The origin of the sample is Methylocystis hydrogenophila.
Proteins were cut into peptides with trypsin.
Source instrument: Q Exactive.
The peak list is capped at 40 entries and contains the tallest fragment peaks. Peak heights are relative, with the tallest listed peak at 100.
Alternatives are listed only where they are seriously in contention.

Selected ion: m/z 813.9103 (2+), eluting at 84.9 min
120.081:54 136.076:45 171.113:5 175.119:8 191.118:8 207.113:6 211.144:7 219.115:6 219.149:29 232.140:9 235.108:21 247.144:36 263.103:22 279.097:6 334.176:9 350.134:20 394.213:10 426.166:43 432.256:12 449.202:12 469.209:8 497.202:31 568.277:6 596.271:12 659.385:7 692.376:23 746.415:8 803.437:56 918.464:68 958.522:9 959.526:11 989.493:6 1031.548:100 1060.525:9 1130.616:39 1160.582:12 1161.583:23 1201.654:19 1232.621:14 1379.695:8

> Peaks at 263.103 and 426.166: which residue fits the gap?
They sit 163.063 apart, and that matches tyrosine (Y) (residue mass 163.063).

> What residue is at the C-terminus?
Arginine, symbol R.

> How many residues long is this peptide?
Residue count: 15.

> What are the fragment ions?
175.12,y1
232.14,y2
432.26,y4
659.39,y6
746.42,y7
803.44,y8
918.46,y9
1031.55,y10
1130.62,y11
1201.65,y12
263.10,b2
426.17,b3
497.20,b4
596.27,b5
235.11,a2
469.21,a4
568.28,a5
171.11,internal-AV
279.10,internal-DY
334.18,internal-YAV
350.13,internal-DYA
449.20,internal-DYAV
120.08,imm(F)
136.08,imm(Y)

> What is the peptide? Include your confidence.
FDYAVLDGSNLSLGR (near certain)

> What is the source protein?
Pentapeptide repeat-containing protein (F7D13_08130, A0ABX6EH96, Methylocystis rosea), residues 203 to 217.